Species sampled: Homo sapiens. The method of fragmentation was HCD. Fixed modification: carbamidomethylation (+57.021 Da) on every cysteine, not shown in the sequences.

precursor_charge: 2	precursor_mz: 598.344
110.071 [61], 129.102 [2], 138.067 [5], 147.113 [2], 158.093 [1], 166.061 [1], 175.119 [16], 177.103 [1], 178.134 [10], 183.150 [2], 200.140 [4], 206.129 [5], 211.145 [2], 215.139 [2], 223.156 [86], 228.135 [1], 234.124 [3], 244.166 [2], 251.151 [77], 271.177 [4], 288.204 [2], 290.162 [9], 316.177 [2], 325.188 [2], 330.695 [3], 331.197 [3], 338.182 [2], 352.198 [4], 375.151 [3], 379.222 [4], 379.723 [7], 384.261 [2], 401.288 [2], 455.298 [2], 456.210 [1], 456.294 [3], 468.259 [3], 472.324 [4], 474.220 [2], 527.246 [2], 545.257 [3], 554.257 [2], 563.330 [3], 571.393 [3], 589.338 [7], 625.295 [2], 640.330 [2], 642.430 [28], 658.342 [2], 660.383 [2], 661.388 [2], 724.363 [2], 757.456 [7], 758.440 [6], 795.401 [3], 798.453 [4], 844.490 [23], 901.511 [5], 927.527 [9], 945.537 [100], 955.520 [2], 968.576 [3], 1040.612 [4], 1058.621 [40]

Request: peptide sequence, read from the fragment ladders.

The precursor at m/z 598.344, charge 2+, has a neutral mass of 1194.673 Da.

From the C-terminus, the y series, with water plus one proton (19.018) as its origin:
y1 175.119: +156.101 = R
y2 288.204: +113.085 = L/I
y3 401.288: +113.084 = L/I
y4 472.324: +71.036 = A
y5 571.393: +99.069 = V
y6 642.430: +71.037 = A
y7 757.456: +115.026 = D
y8 844.490: +87.034 = S
y9 945.537: +101.047 = T
y10 1058.621: +113.084 = L/I
From: last y ion; to: whole peptide (MH+); difference: 137.06 = H

b ladder, starting at 1.007 for a proton, read from the N-terminus:
b2 251.151: +250.144 = a gap that may be H + L/I (this step gives no order)
b3 352.198: +101.047 = T
b5 554.257: +202.059 = a gap that may be A + M, or D + S (this step gives no order)
b6 625.295: +71.038 = A
b7 724.363: +99.068 = V
b8 795.401: +71.038 = A
Difference between MH+ less water and the last b ion: 382.27 = a gap of unknown composition

matched_peptide = HLTSDAVALLR; calculated_mass = 1194.672 Da. The mass differences alone cannot distinguish L from I.

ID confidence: 0.99
Annotation: 945.537 = y9, 223.156 = a2, 251.151 = b2, 110.071 = imm. H, 1058.621 = y10, 642.430 = y6, 844.490 = y8, 175.119 = y1, 927.527 = y9-H2O, 757.456 = y7, 589.338 = precursor-H2O^2+, 472.324 = y4, 1040.612 = y10-H2O, 352.198 = b3, 271.177 = y2-NH3, 571.393 = y5, 375.151 = internal TSDA, 795.401 = b8, 455.298 = y4-NH3, 288.204 = y2, 625.295 = b6, 215.139 = internal LT, 384.261 = y3-NH3, 401.288 = y3, 554.257 = b5, 724.363 = b7, 158.093 = y1-NH3